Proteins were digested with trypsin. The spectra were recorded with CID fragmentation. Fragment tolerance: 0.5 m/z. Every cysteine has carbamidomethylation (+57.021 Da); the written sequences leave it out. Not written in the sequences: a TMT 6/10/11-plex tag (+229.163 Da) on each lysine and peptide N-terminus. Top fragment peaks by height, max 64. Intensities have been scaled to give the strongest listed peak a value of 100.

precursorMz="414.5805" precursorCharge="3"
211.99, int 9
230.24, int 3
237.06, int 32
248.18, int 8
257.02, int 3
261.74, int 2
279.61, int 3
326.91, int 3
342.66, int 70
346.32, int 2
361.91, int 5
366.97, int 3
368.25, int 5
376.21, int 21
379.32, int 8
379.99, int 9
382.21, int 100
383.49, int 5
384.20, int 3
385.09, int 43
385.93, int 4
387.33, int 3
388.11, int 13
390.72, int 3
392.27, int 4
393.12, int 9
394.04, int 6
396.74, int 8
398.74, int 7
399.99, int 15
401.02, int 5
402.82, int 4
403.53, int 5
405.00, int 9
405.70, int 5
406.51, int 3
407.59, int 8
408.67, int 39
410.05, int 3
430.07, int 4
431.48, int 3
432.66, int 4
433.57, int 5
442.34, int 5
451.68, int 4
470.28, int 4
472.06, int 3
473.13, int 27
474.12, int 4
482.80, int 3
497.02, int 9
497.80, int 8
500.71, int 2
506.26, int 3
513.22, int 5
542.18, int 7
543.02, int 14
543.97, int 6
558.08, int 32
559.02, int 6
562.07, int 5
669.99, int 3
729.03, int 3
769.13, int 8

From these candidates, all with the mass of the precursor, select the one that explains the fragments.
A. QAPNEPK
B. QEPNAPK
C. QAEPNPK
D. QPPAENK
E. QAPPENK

QAEPNPK, choice C. Ion matches (b and y): 6 for A, 6 for B, 8 for C, 3 for D and 3 for E.

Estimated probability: 0.90
Annotated peaks:
237.06 y2^2
342.66 y4^2
376.21 y1 or b5-H2O^2
385.09 b5^2
408.67 precursor-H2O^3
473.13 y2
474.12 y2+i
558.08 b3
559.02 b3+i
769.13 b5